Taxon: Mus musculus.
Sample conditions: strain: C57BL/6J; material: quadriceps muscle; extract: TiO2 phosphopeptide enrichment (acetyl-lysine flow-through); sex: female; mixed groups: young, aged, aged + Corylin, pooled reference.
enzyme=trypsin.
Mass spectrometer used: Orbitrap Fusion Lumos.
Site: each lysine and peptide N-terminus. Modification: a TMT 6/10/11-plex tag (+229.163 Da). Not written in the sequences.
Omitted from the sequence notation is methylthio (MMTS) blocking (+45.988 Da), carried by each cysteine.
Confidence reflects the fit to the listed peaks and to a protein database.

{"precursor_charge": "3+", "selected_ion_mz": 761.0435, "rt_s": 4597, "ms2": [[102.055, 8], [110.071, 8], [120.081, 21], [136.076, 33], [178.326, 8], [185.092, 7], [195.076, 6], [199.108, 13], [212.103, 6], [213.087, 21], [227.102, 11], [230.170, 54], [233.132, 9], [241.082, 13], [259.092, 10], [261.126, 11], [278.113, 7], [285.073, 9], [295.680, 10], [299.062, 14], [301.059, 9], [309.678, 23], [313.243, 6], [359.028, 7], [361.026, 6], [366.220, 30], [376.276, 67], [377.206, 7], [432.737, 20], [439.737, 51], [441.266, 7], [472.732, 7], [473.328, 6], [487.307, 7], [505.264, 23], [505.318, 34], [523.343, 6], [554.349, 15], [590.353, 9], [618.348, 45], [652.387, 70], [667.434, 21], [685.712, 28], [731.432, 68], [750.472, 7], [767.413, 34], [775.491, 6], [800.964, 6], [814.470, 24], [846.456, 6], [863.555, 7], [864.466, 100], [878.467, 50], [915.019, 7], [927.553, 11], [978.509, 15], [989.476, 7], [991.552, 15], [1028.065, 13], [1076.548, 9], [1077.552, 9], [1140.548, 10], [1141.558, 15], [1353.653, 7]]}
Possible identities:
- M(+15.99)QLIM(+15.99)LCYNPDFEK (99%)
Modifications: oxidation on M1 and oxidation on M5
Formula: C95[13C]8H163N19[15N]2O28S4
Calculated monoisotopic mass: 2280.1068 Da
Precursor mass error: +0.8 ppm
Matched intensity: 71%
Bonds covered: 13 of 13
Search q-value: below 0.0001
Source protein: Glutathione S-transferase Mu 1 (Gstm1, P10649)
Location: 109-122
Taxon: Mus musculus
Stretches of unproven order: none
Peak annotations: 102.055 is immonium E, 120.081 is immonium F, 136.076 is immonium Y, 185.092 is int(PD-CO), 212.103 is int(NP), 213.087 is int(PD), 230.170 is whole tag, 233.132 is int(IM(+15.99)-CO), 261.126 is int(IM(+15.99)), 278.113 is int(YN), 376.276 is y1, 377.206 is b1, 432.737 is y5++, 441.266 is b2-CH4SO, 487.307 is y2-H2O, 505.264 is b2, 505.318 is y2, 554.349 is b3-CH4SO, 590.353 is a3, 618.348 is b3, 652.387 is y3, 667.434 is b4-CH4SO, 731.432 is b4, 767.413 is y4, 814.470 is b5-CH4SO, 846.456 is y5-H2O, 864.466 is y5, 878.467 is b5, 927.553 is b6-CH4SO, 978.509 is y6, 991.552 is b6, 1076.548 is b7-CH4SO, 1077.552 is b7-CH4SO isotope, 1140.548 is b7, 1353.653 is b9-CH4SO